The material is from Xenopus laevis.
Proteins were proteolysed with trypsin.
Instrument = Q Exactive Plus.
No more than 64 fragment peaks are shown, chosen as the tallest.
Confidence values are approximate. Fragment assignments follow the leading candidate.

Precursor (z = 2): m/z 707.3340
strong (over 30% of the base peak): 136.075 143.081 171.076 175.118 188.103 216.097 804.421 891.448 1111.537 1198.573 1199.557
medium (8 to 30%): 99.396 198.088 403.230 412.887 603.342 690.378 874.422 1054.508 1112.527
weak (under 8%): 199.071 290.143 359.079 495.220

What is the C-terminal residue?
R, arginine.

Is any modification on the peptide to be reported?
No, there is none to report.

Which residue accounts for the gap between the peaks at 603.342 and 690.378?
Measured gap 87.036 versus residue mass 87.032: a match to serine (S).

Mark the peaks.
136.075 imm Y; 175.118 y1; 188.103 a2; 198.088 b2-H2O; 199.071 b2-NH3; 216.097 b2; 290.143 y2; 403.230 y3; 603.342 y5; 690.378 y6; 804.421 y7; 874.422 y8-NH3; 891.448 y8; 1054.508 y9; 1111.537 y10; 1198.573 y11

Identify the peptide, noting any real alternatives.
1. NTSGYSNSSILDR (prob. 99%)